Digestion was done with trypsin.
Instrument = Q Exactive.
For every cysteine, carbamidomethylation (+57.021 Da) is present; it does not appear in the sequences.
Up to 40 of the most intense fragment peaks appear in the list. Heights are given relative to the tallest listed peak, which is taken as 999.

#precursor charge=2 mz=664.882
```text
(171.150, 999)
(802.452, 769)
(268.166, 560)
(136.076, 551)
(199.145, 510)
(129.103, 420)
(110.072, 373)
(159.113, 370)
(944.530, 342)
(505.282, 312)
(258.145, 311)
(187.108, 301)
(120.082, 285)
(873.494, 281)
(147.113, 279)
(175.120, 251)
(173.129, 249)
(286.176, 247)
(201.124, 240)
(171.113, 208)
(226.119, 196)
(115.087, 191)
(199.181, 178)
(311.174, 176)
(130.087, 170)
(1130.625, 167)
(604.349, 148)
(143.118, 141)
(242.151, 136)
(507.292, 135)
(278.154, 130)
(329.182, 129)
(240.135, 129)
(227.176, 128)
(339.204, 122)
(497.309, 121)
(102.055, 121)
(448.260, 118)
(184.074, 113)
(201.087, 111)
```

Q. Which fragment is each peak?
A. y1-H2O (129.103), y1-NH3 (130.087), int. VA-CO (143.118), y1 (147.113), int. VS-CO (159.113), int. VA (171.113), a2 (171.150), int. TV-CO (173.129), int. VS (187.108), b2 (199.145), int. TV (201.124), int. AAP (240.135), int. VAA (242.151), int. SVA (258.145), b3-H2O (268.166), y2 (278.154), b3 (286.176), int. SVAA (329.182), int. VAAP (339.204), y4 (448.260), y5 (505.282), y6 (604.349), y8 (802.452), y9 (873.494), y10 (944.530), y12 (1130.625)

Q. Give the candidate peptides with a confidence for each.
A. VVSVAAPTVGGLMK
Posterior probability: 0.99

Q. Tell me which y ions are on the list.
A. y1, y2, y4, y5, y6, y8, y9, y10 and y12.